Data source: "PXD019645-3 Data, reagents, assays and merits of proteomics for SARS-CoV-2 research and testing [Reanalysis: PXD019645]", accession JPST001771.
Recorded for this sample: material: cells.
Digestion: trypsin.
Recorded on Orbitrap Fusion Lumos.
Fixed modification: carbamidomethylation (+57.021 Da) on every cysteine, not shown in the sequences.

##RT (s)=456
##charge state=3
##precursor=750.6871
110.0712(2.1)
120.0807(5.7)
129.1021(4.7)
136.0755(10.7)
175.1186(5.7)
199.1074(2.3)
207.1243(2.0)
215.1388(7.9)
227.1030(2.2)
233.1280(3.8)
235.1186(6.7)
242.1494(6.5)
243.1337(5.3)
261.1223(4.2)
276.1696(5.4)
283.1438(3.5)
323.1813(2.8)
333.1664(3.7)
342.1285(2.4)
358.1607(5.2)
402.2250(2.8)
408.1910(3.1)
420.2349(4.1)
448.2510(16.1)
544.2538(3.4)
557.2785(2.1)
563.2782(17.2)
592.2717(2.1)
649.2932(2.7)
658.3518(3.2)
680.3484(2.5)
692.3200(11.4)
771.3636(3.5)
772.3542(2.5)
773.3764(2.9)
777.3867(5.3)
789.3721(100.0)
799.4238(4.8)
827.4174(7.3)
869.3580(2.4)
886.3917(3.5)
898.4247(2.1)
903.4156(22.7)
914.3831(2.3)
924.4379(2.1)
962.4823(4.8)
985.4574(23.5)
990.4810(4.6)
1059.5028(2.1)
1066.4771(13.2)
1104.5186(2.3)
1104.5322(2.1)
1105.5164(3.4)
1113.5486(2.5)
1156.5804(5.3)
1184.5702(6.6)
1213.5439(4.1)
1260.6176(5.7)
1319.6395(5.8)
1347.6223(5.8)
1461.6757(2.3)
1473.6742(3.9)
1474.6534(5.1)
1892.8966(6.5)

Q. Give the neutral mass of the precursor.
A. The m/z less the proton mass (1.00728), all multiplied by 3, is 2249.039 Da.

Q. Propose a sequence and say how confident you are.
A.
1) LEDPHGKPYFYNPEDSSVR | 99%

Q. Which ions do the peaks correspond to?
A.
110.0712	Imm-H
120.0807	Imm-F
136.0755	Imm-Y
175.1186	y1+
199.1074	internal-PE-CO
207.1243	internal-PH-CO
215.1388	a2+
227.1030	internal-PE
233.1280	internal-PY-CO
235.1186	internal-PH
243.1337	b2+
261.1223	internal-PY
323.1813	internal-HGK
342.1285	internal-EDP
358.1607	b3+
408.1910	internal-PYF
420.2349	internal-PHGK
448.2510	y4+
563.2782	y5+
592.2717	b5+
649.2932	b6+
680.3484	internal-PHGKPY
692.3200	y6+
771.3636	y7-H2O+
777.3867	b7+
789.3721	y7+
886.3917	y8-NH3+
898.4247	y15++
903.4156	y8+
1066.4771	y9+
1156.5804	a10+
1184.5702	b10+
1213.5439	y10+
1461.6757	b12+
1473.6742	y12+
1892.8966	y16+

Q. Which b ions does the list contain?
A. b2, b3, b5, b6, b7, b10 and b12.